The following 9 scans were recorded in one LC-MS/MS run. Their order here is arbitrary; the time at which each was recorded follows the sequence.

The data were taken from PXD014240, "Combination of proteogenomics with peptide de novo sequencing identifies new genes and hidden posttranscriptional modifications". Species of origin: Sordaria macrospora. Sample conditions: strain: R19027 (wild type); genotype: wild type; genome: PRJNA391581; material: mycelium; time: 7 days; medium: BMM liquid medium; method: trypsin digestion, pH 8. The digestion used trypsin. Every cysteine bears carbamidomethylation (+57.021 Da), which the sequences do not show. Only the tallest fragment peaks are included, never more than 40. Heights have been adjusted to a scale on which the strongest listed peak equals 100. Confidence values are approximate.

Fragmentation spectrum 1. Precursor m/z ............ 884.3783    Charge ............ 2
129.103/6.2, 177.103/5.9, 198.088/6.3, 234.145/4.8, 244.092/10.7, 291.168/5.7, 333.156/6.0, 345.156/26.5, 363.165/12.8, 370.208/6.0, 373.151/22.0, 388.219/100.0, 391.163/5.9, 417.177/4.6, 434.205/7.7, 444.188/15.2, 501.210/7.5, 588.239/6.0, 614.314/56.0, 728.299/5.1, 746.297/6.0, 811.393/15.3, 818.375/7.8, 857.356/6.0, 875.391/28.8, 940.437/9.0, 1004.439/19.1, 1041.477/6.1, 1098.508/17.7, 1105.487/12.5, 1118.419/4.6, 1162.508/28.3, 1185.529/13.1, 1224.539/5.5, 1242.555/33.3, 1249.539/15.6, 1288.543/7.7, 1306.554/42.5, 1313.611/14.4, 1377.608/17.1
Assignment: EGGFAGSGTEGGM[Oxidation]PEPGSK, 0.99
Matched peaks:
- 129.10: y(1)-H2O
- 234.15: y(2)
- 244.09: b(3)
- 291.17: y(3)
- 333.16: int. GGFA
- 363.17: a(4)
- 370.21: y(4)-H2O
- 373.15: b(4)-H2O
- 388.22: y(4)
- 391.16: b(4)
- 444.19: b(5)-H2O
- 501.21: b(6)-H2O
- 588.24: b(7)-H2O
- 614.31: y(6)
- 811.39: y(9)-CH4SO
- 818.38: y(8)
- 875.39: y(9)
- 940.44: y(10)-CH4SO
- 1004.44: y(10)
- 1098.51: y(12)-CH4SO
- 1105.49: y(11)
- 1162.51: y(12)
- 1242.56: y(14)-CH4SO
- 1249.54: y(13)
- 1288.54: y(14)-H2O
- 1306.55: y(14)
- 1377.61: y(15)
RT: 31.8 min

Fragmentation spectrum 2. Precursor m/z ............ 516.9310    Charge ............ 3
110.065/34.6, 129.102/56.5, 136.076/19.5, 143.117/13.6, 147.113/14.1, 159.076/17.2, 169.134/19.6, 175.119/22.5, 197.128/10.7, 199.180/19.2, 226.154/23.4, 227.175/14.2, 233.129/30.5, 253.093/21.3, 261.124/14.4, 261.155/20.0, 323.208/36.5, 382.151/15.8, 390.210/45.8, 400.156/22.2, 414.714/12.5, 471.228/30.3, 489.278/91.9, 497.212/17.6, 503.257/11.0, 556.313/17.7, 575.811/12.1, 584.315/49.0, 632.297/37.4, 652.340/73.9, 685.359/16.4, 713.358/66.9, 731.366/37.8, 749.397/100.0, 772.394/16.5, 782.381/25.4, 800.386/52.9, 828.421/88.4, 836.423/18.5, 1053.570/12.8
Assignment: NREALESPYVSQR, 0.99
Matched peaks:
- 136.08: imm. Y
- 175.12: y(1)
- 233.13: int. PY-CO
- 261.12: int. PY
- 390.21: y(3)
- 471.23: b(4)
- 489.28: y(4)
- 584.32: b(5)
- 652.34: y(5)
- 685.36: a(6)
- 713.36: b(6)
- 749.40: y(6)
- 772.39: a(7)
- 782.38: b(7)-H2O
- 800.39: b(7)
- 836.42: y(7)
Probably mixed in: HDFPPKPVEEAQR, 3+, precursor 517.26. Ions: b(2) 253.09, b(4) 497.21, y(4) 503.26, y(5) 632.30, y(6) 731.37, y(7) 828.42, y(9) 1053.57
RT: 19.8 min

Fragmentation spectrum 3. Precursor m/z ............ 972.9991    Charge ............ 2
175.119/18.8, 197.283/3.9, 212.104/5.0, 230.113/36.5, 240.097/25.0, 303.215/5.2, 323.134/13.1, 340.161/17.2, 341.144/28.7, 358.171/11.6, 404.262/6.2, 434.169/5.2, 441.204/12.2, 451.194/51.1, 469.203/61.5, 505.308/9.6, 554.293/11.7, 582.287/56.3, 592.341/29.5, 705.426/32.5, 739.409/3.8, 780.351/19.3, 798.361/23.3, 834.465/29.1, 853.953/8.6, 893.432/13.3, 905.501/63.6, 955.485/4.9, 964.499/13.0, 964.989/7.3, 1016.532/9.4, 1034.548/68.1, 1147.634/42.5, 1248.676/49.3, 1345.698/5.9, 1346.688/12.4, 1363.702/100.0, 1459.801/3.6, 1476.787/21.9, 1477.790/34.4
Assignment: [Gln->pyro-Glu]-QQTQIDTLEAELSTTKR, 0.99
Matched peaks:
- 175.12: y(1)
- 212.10: a(2)
- 230.11: int. QT
- 240.10: b(2)
- 303.22: y(2)
- 323.13: b(3)-H2O
- 340.16: int. QTQ-H2O
- 341.14: b(3)
- 358.17: int. QTQ
- 404.26: y(3)
- 451.19: b(4)-H2O
- 469.20: b(4)
- 505.31: y(4)
- 554.29: a(5)
- 582.29: b(5)
- 592.34: y(5)
- 705.43: y(6)
- 780.35: b(7)-H2O
- 798.36: b(7)
- 834.47: y(7)
- 893.43: b(8)-H2O
- 905.50: y(8)
- 1016.53: y(9)-H2O
- 1034.55: y(9)
- 1147.63: y(10)
- 1248.68: y(11)
- 1345.70: y(12)-H2O
- 1346.69: y(12)-NH3
- 1363.70: y(12)
- 1476.79: y(13)
- 1477.79: y(13) isotope
RT: 67.3 min

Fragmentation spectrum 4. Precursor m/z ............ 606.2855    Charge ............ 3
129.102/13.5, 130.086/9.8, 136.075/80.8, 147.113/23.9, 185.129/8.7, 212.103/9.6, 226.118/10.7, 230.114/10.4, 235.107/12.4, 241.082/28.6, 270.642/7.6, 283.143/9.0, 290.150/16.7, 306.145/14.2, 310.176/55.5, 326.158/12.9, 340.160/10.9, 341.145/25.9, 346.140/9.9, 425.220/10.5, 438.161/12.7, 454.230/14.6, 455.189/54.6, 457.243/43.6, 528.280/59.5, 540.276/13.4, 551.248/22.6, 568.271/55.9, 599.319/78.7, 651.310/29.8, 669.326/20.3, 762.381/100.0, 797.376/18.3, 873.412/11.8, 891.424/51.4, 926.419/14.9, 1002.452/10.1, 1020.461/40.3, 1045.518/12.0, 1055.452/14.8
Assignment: NPQDITQEEYAAFYK, 0.95
Matched peaks:
- 129.10: y(1)-H2O
- 130.09: y(1)-NH3
- 136.08: imm. Y
- 147.11: y(1)
- 212.10: b(2)
- 226.12: int. PQ
- 230.11: int. TQ
- 235.11: int. YA
- 290.15: int. AAF
- 306.15: int. YAA
- 310.18: y(2)
- 340.16: b(3)
- 341.15: int. PQD
- 438.16: b(4)-NH3
- 454.23: int. PQDI
- 455.19: b(4)
- 457.24: y(3)
- 528.28: y(4)
- 540.28: a(5)
- 551.25: b(5)-NH3
- 568.27: b(5)
- 599.32: y(5)
- 651.31: b(6)-H2O
- 669.33: b(6)
- 762.38: y(6)
- 797.38: b(7)
- 873.41: y(7)-H2O
- 891.42: y(7)
- 926.42: b(8)
- 1002.45: y(8)-H2O
- 1020.46: y(8)
RT: 55.5 min

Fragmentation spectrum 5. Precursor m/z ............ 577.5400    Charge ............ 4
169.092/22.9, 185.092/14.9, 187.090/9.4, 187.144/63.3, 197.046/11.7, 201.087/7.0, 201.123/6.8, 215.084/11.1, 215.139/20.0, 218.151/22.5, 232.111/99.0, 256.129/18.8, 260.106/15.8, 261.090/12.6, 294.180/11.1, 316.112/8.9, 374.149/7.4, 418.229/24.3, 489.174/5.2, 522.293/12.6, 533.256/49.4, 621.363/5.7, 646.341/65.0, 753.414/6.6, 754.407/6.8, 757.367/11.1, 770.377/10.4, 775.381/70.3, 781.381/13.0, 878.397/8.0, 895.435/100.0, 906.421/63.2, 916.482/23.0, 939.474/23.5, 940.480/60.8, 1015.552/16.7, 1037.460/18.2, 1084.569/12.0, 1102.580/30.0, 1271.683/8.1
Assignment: KHVVTTSYVSPAMMELDAEAK, 0.99
Matched peaks:
- 185.09: int. SP
- 201.09: int. AE
- 201.12: y(2)-NH3
- 218.15: y(2)
- 256.13: int. SPA
- 261.09: int. ME
- 316.11: int. DAE
- 418.23: y(4)
- 533.26: y(5)
- 646.34: y(6)
- 753.41: b(7)
- 757.37: y(7)-H2O
- 775.38: y(7)
- 906.42: y(8)
- 916.48: b(8)
- 1015.55: b(9)
- 1037.46: y(9)
- 1084.57: b(10)-H2O
- 1102.58: b(10)
RT: 46.1 min

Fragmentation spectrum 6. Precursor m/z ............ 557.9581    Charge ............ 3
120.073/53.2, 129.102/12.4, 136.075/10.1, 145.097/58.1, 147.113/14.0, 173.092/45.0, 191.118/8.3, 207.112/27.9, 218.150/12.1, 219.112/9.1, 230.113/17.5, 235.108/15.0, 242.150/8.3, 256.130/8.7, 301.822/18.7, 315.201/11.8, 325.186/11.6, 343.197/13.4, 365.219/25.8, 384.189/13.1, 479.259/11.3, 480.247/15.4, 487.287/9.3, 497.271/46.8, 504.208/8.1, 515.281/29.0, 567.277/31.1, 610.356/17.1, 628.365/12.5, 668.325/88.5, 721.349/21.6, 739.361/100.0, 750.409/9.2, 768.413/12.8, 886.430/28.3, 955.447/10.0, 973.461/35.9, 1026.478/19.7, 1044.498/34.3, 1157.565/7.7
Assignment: TATAGLIASFATSDFAK, 0.99
Matched peaks:
- 129.10: y(1)-H2O
- 145.10: a(2)
- 147.11: y(1)
- 173.09: b(2)
- 191.12: int. FA-CO
- 207.11: int. SF-CO
- 218.15: y(2)
- 219.11: int. FA
- 230.11: int. TAG
- 235.11: int. SF
- 242.15: int. AGL
- 256.13: b(3)-H2O
- 343.20: int. TAGL
- 365.22: y(3)
- 384.19: b(5)-H2O
- 480.25: y(4)
- 487.29: a(6)
- 497.27: b(6)-H2O
- 515.28: b(6)
- 567.28: y(5)
- 610.36: b(7)-H2O
- 628.37: b(7)
- 668.33: y(6)
- 721.35: y(7)-H2O
- 739.36: y(7)
- 886.43: y(8)
- 955.45: y(9)-H2O
- 973.46: y(9)
- 1044.50: y(10)
RT: 73.7 min

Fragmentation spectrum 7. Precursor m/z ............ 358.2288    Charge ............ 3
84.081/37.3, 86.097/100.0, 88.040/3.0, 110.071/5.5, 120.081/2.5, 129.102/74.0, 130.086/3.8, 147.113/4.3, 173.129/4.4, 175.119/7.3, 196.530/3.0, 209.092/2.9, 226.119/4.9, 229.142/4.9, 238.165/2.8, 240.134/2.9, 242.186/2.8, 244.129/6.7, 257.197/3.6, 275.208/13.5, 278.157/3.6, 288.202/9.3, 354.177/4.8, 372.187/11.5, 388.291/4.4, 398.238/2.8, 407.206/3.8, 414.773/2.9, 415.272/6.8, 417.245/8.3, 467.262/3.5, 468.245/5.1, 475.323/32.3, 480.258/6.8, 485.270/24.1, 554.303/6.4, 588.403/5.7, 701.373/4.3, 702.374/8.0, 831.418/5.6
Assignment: DKQILSIKK, 0.99
Matched peaks:
- 84.08: imm. K-NH3
- 86.10: imm. L/I
- 88.04: a(1)
- 129.10: y(1)-H2O
- 130.09: y(1)-NH3
- 147.11: y(1)
- 226.12: b(2)-H2O
- 238.17: y(4)(2+)
- 242.19: int. IK
- 244.13: b(2)
- 257.20: y(2)-H2O
- 275.21: y(2)
- 354.18: b(3)-H2O
- 372.19: b(3)
- 388.29: y(3)
- 415.27: y(7)(2+)
- 467.26: b(4)-H2O
- 468.25: b(4)-NH3
- 475.32: y(4)
- 485.27: b(4)
- 588.40: y(5)
RT: 9.5 min

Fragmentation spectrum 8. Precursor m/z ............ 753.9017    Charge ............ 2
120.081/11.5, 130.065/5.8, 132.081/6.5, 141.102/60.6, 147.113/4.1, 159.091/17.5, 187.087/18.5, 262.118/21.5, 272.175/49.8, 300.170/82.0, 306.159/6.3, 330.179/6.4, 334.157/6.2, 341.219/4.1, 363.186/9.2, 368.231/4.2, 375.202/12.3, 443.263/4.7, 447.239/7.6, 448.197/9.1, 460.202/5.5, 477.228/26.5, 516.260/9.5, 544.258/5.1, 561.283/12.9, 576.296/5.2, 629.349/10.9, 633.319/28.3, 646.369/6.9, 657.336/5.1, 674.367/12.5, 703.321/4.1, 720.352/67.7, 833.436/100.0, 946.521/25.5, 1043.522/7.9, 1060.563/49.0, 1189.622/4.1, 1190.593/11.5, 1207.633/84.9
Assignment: LWFNILSGVNSEK, 0.99
Matched peaks:
- 120.08: imm. F
- 147.11: y(1)
- 159.09: imm. W
- 262.12: int. FN
- 272.18: a(2)
- 300.17: b(2)
- 306.16: int. WF-CO
- 334.16: int. WF
- 341.22: int. NIL
- 363.19: y(3)
- 375.20: int. FNI
- 447.24: b(3)
- 448.20: int. WFN
- 460.20: y(4)-NH3
- 477.23: y(4)
- 544.26: b(4)-NH3
- 561.28: b(4)
- 576.30: y(5)
- 633.32: y(6)
- 646.37: a(5)
- 657.34: b(5)-NH3
- 674.37: b(5)
- 703.32: y(7)-NH3
- 720.35: y(7)
- 833.44: y(8)
- 946.52: y(9)
- 1060.56: y(10)
- 1189.62: y(11)-H2O
- 1207.63: y(11)
RT: 81.0 min

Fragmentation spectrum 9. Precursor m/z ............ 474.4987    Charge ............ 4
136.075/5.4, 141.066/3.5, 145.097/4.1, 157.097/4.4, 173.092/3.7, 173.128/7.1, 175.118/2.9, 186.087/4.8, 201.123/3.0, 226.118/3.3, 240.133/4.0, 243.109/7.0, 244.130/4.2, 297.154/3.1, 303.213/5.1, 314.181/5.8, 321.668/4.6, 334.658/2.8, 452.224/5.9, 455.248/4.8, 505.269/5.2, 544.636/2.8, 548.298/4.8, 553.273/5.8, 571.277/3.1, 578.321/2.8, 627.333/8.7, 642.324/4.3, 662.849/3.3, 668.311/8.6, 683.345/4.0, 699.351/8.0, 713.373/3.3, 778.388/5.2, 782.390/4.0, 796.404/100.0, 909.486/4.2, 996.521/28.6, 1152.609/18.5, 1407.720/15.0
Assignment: GAGGAGVTATGVSLPGHSDRK, 0.99
Matched peaks:
- 145.10: int. TA-CO
- 157.10: int. GV
- 173.09: int. TA
- 173.13: int. VT-CO
- 186.09: b(3)
- 201.12: int. VT
- 226.12: int. GVS-H2O
- 243.11: b(4)
- 244.13: int. GVS
- 303.21: y(2)
- 321.67: y(5)(2+)
- 452.22: b(7)-H2O
- 455.25: y(8)(2+)
- 505.27: y(4)
- 548.30: y(10)(2+)
- 553.27: b(8)-H2O
- 571.28: b(8)
- 627.33: y(12)(2+)
- 642.32: b(9)
- 662.85: y(13)(2+)
- 699.35: y(6)
- 713.37: y(14)(2+)
- 778.39: y(7)-H2O
- 796.40: y(7)
- 909.49: y(8)
- 996.52: y(9)
- 1152.61: y(11)
- 1407.72: y(14)-H2O
RT: 21.3 min